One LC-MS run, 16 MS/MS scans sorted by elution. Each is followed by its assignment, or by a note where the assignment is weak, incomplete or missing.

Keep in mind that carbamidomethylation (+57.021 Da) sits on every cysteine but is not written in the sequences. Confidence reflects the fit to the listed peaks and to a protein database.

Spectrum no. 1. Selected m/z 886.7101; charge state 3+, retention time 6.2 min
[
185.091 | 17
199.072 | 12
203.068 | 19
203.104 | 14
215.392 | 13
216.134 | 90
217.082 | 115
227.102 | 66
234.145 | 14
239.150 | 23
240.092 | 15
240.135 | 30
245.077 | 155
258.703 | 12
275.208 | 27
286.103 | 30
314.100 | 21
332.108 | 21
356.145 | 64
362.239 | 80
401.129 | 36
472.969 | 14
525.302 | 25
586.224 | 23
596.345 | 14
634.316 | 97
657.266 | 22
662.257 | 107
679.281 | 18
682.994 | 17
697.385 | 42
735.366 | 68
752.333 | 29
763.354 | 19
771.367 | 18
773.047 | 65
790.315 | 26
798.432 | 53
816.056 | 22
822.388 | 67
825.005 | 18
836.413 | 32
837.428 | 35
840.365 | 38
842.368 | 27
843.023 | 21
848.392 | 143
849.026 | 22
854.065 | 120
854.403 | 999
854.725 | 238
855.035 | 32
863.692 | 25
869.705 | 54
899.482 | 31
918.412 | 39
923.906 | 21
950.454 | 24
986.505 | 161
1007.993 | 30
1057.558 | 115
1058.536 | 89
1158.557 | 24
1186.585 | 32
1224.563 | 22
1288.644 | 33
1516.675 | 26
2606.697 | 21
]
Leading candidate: not identified

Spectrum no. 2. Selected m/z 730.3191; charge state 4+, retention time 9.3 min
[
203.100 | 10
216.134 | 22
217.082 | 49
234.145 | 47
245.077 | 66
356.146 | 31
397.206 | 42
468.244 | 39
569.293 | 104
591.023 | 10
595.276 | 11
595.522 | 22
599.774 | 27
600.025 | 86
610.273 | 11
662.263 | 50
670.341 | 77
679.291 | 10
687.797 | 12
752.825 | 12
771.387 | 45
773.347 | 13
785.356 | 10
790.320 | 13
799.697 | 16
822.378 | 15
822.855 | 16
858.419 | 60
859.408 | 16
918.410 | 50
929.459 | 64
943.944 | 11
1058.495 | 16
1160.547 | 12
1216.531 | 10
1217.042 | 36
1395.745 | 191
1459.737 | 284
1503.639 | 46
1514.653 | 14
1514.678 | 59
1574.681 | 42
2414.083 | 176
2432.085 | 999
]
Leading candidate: no peptide assigned

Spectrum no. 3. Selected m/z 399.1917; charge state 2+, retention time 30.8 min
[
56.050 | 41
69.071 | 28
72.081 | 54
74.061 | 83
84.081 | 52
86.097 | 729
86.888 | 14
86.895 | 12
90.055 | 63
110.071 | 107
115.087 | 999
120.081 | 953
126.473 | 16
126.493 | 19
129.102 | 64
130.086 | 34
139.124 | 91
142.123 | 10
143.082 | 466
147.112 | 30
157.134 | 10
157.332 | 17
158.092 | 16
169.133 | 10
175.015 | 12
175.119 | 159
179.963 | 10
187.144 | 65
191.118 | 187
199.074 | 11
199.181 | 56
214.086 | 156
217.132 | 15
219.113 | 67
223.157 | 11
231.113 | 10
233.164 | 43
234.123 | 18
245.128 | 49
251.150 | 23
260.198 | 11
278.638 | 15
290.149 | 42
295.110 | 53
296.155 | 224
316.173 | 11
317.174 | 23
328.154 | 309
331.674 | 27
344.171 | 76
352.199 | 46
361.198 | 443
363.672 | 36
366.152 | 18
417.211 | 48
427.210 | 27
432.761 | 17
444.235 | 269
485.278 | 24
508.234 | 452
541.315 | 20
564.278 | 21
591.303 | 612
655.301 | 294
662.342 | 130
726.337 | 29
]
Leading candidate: not identified

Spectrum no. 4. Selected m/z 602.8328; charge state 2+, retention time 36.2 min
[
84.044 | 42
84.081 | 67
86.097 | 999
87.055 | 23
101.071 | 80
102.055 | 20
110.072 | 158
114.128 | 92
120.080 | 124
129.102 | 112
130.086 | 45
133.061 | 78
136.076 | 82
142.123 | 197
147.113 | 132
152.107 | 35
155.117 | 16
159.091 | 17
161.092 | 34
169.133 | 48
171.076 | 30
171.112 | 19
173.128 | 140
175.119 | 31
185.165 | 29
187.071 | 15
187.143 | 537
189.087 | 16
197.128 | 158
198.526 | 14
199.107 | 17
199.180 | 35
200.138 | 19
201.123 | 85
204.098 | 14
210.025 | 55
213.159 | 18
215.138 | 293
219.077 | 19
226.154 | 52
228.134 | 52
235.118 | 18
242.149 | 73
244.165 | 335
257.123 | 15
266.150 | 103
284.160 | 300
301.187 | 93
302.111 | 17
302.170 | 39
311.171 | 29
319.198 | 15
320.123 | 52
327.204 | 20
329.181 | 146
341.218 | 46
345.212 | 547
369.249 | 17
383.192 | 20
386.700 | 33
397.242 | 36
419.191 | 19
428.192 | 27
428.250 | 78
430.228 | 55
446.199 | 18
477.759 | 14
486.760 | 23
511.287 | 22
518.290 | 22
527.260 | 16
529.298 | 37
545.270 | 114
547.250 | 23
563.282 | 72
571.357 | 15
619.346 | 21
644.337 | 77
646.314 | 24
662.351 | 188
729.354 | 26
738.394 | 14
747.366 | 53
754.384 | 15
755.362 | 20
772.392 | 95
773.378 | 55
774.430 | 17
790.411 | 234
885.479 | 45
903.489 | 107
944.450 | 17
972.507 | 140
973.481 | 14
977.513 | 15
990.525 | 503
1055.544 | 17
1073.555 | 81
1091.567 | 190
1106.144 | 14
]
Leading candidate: unassigned

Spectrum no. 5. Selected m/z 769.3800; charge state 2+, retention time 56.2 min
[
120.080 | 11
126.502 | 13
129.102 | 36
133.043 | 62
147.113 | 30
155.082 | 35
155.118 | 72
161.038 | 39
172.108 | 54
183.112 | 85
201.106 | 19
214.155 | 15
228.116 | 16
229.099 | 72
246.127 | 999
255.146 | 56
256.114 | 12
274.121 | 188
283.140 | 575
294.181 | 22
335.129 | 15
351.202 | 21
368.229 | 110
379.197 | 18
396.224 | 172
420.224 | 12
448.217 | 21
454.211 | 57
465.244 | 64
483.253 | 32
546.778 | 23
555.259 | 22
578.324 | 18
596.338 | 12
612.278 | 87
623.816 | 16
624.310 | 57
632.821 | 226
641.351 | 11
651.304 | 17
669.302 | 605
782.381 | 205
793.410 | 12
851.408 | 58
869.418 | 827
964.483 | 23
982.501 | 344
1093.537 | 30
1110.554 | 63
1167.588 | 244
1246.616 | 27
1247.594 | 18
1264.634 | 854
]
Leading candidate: unidentified

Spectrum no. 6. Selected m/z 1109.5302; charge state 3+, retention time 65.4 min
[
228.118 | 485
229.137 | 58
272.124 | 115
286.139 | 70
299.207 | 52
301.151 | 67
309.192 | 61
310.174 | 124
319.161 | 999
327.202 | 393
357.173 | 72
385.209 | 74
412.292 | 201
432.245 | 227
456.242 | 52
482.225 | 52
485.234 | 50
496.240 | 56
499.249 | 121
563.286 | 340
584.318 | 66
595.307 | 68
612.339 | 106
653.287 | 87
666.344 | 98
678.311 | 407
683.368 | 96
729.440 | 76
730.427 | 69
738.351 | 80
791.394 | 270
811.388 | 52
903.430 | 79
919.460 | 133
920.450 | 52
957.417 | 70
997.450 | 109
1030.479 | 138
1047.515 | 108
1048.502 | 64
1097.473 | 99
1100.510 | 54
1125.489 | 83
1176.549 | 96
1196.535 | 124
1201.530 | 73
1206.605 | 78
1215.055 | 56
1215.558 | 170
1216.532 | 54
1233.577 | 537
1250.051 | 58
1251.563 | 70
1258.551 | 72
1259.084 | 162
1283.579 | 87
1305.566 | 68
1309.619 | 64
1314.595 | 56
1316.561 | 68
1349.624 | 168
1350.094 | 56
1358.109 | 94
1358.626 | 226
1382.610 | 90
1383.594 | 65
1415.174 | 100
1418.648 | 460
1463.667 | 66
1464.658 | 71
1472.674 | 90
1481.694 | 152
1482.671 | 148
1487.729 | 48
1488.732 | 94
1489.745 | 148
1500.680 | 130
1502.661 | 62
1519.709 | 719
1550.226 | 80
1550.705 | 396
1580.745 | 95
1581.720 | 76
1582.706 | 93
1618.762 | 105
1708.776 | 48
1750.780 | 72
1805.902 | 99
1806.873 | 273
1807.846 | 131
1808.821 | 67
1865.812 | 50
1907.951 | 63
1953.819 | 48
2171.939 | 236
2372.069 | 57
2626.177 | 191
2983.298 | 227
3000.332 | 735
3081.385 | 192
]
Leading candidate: no peptide assigned

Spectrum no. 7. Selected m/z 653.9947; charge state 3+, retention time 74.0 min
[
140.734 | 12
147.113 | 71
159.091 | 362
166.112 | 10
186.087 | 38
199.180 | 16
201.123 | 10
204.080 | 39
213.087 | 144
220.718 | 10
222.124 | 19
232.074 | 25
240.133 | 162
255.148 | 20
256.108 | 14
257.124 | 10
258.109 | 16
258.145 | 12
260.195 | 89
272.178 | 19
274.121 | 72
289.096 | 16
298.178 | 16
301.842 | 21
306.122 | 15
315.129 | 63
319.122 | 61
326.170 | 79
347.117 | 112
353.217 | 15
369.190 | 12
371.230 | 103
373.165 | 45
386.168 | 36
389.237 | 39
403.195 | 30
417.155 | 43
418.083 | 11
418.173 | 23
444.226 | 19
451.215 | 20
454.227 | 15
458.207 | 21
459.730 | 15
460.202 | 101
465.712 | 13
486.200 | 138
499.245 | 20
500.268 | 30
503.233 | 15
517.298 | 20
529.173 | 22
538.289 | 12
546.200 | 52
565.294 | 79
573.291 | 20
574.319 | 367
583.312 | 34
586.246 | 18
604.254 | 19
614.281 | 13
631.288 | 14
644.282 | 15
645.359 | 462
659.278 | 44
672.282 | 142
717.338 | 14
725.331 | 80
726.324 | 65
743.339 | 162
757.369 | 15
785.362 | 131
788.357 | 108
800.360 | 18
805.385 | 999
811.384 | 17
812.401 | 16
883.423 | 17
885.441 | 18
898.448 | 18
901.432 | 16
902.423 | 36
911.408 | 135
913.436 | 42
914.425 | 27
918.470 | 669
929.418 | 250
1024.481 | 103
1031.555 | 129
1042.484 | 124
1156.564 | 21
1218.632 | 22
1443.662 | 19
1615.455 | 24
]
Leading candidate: not identified

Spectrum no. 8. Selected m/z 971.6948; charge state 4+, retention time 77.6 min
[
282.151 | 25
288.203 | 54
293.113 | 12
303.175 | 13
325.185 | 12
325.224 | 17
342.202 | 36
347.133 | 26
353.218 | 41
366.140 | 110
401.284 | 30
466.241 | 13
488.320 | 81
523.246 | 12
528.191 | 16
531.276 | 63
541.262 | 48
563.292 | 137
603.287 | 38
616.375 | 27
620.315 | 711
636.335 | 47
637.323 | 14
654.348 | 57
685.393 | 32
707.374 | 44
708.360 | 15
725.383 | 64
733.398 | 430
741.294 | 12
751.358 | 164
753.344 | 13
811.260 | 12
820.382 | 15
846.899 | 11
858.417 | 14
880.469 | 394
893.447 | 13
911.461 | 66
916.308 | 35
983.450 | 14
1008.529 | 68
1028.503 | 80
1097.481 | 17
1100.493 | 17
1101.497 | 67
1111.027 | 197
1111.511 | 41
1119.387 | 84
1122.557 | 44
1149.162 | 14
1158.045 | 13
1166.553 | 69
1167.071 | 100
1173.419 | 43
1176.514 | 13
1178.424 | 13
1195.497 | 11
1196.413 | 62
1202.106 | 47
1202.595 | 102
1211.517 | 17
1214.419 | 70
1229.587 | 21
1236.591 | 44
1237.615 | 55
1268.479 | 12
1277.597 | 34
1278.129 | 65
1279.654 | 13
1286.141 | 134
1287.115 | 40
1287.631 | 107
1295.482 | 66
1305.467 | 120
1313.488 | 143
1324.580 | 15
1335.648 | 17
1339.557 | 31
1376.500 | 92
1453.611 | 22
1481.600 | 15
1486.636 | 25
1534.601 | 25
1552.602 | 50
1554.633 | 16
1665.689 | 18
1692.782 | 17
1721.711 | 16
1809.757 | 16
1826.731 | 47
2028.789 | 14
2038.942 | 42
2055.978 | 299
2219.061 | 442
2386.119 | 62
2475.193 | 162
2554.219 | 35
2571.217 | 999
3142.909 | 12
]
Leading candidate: not identified

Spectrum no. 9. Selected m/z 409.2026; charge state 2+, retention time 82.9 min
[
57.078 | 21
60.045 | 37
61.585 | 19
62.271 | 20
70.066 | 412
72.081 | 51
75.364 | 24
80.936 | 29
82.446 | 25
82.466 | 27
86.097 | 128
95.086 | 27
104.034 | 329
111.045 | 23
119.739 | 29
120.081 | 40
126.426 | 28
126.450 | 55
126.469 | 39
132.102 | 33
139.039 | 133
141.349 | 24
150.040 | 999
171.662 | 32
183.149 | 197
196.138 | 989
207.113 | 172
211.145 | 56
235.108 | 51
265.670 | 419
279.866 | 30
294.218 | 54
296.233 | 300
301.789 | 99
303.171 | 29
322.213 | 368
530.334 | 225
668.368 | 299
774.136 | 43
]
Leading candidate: no reliable match

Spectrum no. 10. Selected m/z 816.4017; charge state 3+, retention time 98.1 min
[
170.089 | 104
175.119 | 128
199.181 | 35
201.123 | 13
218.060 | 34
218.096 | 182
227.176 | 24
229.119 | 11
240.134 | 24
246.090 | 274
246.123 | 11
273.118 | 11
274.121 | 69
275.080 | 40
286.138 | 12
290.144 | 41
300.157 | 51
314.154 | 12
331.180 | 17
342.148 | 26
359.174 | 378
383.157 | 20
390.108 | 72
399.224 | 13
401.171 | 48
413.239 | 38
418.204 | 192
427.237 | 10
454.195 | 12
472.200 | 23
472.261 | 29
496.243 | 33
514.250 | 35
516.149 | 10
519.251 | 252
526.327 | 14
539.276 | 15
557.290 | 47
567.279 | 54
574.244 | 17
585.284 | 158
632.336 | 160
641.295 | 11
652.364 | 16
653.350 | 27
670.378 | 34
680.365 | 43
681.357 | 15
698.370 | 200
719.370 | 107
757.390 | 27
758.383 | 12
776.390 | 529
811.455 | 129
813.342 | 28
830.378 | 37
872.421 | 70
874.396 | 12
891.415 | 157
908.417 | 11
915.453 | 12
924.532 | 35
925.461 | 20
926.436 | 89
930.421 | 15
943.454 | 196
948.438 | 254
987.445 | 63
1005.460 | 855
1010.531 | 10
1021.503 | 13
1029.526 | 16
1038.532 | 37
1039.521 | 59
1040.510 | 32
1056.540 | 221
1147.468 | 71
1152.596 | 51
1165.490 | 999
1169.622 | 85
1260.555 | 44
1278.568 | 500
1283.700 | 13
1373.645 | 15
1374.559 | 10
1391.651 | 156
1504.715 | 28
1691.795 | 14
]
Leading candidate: unassigned

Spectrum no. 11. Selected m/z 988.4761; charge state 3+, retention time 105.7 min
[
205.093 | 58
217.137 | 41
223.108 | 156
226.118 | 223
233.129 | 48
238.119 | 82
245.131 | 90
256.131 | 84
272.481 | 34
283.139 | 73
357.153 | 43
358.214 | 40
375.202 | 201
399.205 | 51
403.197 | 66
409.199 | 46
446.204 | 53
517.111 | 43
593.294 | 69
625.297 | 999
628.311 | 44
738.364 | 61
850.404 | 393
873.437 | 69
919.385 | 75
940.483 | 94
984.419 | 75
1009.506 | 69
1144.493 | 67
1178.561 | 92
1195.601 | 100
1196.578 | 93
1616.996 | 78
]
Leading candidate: none found

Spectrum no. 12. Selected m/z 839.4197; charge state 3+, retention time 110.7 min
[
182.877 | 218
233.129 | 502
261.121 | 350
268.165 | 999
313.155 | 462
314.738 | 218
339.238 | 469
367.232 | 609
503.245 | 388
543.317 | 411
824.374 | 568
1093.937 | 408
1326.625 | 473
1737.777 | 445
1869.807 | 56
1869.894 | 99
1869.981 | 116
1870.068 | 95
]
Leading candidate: no confident match

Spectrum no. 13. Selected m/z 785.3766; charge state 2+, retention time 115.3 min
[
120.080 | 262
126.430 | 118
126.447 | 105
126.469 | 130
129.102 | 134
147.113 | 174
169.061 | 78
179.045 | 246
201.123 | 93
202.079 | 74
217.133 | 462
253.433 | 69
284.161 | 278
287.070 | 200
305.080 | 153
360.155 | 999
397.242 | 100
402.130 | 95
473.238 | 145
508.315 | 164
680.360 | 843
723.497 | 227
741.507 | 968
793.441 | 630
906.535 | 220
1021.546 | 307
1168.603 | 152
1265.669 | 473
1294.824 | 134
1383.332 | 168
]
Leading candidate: unknown

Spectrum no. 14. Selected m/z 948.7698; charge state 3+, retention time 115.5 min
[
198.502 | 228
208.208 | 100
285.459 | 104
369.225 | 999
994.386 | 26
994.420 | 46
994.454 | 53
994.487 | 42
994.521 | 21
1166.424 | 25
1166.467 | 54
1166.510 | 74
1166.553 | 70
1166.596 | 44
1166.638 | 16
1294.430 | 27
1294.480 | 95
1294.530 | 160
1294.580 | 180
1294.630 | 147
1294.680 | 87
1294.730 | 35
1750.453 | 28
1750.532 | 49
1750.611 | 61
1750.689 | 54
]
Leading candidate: none found

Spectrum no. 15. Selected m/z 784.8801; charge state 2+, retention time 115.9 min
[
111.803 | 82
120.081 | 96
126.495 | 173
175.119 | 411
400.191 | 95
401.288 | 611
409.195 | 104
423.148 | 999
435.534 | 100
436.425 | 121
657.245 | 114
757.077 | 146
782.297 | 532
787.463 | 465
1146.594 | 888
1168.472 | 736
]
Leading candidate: unknown

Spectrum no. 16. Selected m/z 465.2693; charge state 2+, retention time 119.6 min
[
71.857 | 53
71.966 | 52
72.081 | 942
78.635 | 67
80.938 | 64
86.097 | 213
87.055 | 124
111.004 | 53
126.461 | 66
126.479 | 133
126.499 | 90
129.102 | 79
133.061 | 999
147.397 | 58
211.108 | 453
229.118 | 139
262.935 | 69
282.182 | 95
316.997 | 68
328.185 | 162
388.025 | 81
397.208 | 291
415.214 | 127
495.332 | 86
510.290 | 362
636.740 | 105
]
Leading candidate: none found

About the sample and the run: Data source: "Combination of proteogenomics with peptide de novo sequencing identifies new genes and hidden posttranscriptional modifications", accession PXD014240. The sample is from Sordaria macrospora. Sample details: strain: R19027 (wild type); genotype: wild type; genome: PRJNA391581; material: mycelium; time: 7 days; medium: BMM liquid medium; method: trypsin digestion, pH 8. Peptides were generated by digestion with trypsin.